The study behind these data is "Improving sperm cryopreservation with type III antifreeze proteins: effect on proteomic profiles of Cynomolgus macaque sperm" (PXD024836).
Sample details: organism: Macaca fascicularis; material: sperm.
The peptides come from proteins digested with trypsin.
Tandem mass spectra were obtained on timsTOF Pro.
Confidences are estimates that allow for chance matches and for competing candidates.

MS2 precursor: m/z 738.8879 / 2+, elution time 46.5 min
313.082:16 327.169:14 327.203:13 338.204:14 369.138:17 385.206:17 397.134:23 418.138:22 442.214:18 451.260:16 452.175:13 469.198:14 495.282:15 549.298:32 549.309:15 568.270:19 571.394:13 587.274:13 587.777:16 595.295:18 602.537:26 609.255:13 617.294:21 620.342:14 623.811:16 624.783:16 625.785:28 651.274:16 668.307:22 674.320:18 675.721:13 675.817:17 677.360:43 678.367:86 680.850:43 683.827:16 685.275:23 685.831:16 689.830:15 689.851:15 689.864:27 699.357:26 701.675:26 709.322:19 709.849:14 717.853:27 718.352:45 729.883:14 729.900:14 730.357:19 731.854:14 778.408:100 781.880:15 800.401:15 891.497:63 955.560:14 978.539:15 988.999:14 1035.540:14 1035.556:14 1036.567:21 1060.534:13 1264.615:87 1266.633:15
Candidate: VIGGDGSLTGANLFR, low, 50%; or VIGGDGSLTGANIFR, low, 50%
Mass alone cannot separate the I and L versions.
Fragment annotation, taking the likeliest candidate: 327.20 -> b_4, 549.31 -> y_4, 568.27 -> b_7-H2O, 595.30 -> y_12-H2O++, 620.34 -> y_5, 623.81 -> y_13-H2O++, 677.36 -> y_6, 680.85 -> y_14-NH3++, 699.36 -> b_8, 729.88 -> prec-H2O++, 778.41 -> y_7, 800.40 -> b_9, 891.50 -> y_8, 978.54 -> y_9, 1035.56 -> y_10, 1264.62 -> y_13